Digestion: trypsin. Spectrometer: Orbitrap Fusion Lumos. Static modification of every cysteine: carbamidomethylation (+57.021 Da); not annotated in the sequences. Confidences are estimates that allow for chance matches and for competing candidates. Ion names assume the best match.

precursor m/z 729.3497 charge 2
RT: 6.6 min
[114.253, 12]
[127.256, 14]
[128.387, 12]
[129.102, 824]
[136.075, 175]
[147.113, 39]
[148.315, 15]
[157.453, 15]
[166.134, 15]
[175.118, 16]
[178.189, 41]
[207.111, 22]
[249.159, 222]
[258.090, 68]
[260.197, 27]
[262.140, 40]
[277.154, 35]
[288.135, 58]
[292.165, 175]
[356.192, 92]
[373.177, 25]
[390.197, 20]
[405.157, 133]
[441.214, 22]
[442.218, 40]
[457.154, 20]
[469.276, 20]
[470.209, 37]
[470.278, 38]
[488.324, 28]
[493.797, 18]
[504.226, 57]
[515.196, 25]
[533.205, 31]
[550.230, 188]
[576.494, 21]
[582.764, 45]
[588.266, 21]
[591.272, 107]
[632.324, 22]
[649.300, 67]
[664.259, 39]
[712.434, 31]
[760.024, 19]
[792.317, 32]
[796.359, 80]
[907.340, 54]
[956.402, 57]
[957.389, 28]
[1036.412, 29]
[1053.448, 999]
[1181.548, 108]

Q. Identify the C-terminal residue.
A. K (lysine).

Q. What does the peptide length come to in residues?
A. It contains 11 residues.

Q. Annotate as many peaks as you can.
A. y8 at 1053.448, y1-H2O at 129.102, a2 at 249.159, y4 at 550.230, immonium Y at 136.075, internal YK at 292.165, internal PCF at 405.157, y9 at 1181.548, y9++ at 591.272, y6 at 796.359, internal PC at 258.090, y5 at 649.300, y7 at 956.402, internal PCFV at 504.226, y9-NH3++ at 582.764, y2 at 262.140, y1 at 147.113, internal PCFVC at 664.259, b2 at 277.154, internal PCFVCQ at 792.317, y4-NH3 at 533.205, y8-NH3 at 1036.412, y3-NH3 at 373.177, y3 at 390.197

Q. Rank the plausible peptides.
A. IYKPCFVCQDK, firm, 99%

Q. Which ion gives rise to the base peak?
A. For m/z 1053.448, the assignment is y8: the last 8 residues (PCFVCQDK), charge 1+.

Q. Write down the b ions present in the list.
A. b2.

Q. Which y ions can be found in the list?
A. y1, y2, y3, y4, y5, y6, y7, y8 and y9.